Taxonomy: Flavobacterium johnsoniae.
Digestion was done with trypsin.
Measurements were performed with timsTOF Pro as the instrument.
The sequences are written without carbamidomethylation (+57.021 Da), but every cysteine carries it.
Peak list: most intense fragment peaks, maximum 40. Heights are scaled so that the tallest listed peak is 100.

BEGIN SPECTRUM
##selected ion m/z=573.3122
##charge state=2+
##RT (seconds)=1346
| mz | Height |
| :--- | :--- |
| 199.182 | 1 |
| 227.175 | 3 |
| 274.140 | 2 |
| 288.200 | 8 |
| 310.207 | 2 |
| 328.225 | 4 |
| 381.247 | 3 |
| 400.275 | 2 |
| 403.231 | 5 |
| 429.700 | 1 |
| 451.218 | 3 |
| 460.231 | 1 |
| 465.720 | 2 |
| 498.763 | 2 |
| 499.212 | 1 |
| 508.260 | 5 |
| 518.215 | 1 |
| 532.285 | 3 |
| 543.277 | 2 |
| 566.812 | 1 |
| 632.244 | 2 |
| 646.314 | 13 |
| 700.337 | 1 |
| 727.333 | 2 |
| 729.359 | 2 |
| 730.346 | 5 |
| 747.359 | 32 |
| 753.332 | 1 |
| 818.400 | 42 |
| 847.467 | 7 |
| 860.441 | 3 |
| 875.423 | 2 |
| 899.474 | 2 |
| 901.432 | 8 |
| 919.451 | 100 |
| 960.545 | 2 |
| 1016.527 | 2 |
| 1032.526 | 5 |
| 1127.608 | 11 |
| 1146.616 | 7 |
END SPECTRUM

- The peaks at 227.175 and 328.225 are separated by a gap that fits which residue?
  The interval measures 101.050 and matches threonine (T), residue mass 101.048.

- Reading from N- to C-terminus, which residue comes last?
  Arginine [R].

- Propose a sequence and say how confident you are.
  IITATNEDLR
Chance of being right: 0.99

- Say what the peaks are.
  - 288.200: y2
- 403.231: y3
- 646.314: y5
- 747.359: y6
- 818.400: y7
- 919.451: y8
- 460.231: y8 2+
- 1032.526: y9
- 227.175: b2
- 328.225: b3
- 729.359: y6-H2O
- 730.346: y6-NH3
- 901.432: y8-H2O
- 451.218: y8-H2O 2+
- 508.260: y9-NH3 2+
- 310.207: b3-H2O
- 381.247: b4-H2O
- 199.182: a2
- 274.140: internal TAT

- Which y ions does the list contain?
  y2, y3, y5, y6, y7, y8 and y9.

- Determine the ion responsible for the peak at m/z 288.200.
  The m/z 288.200 peak is y2, meaning the last 2 residues (LR), charge 1+.

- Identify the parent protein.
  Two-component system, NtrC family, response regulator HydG (SAMN05444388_111137, A0A1M5THR4), residues 284 to 293; it is shared, with other genes numbering 1.

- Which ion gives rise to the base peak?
  Ion y8 is the peak at m/z 919.451: the last 8 residues (TATNEDLR), charge 1+.